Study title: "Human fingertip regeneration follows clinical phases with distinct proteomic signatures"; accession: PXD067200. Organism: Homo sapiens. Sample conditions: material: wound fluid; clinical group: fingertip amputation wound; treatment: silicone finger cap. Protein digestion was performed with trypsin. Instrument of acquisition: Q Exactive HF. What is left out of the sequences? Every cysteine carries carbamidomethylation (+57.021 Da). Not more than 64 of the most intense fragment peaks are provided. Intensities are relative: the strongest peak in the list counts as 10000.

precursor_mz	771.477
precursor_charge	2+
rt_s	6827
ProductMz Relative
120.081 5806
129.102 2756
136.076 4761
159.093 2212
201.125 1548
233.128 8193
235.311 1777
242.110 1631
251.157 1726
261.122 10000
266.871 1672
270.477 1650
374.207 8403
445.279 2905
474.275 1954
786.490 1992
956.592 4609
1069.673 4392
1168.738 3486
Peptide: PYLVLGLLWQVIK [90%]
Chemical formula: C78H124N16O16
Theoretical neutral mass: 1540.9381 Da
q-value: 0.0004
From protein: Plastin-2 (LCP1, P13796)
Location: 221-233
Stretches of unproven order: P1-Y2, G6-L7, L8-K13
Assignments:
y1-18: 129.102
Y immonium: 136.076
W immonium: 159.093
a2: 233.128
b2: 261.122
b3: 374.207
y6: 786.490
y8: 956.592
y9: 1069.673
y10: 1168.738